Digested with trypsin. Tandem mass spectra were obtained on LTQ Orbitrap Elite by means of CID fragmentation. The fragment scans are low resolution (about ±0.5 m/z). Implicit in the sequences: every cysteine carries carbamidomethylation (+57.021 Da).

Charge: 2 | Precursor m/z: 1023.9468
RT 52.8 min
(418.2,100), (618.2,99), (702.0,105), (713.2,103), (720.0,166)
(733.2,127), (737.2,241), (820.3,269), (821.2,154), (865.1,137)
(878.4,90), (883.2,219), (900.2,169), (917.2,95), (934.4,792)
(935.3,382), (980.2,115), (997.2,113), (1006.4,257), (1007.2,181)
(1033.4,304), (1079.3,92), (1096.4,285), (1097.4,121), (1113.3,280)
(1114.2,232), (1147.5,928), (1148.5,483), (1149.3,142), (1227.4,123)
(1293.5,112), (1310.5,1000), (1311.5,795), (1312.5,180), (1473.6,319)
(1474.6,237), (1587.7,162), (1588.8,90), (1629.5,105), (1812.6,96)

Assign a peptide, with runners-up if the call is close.
ADDASNYYNVNSDAESIAK (secure, 99%)

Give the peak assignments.
y4: 418.2
y6: 618.2
b7-NH3: 720.0
y7: 733.2
b7: 737.2
y8: 820.3
y8 13C: 821.2
b8-NH3: 883.2
b8: 900.2
y9-NH3: 917.2
y9: 934.4
y9 13C: 935.3
b9-NH3: 997.2
y10: 1033.4
b10-NH3: 1096.4
b10-NH3 13C: 1097.4
b10: 1113.3
b10 13C: 1114.2
y11: 1147.5
y11 13C: 1148.5
b11: 1227.4
y12-NH3: 1293.5
y12: 1310.5
y12 13C: 1311.5
y13: 1473.6
y13 13C: 1474.6
y14: 1587.7
y14 13C: 1588.8
b15: 1629.5
b17-NH3: 1812.6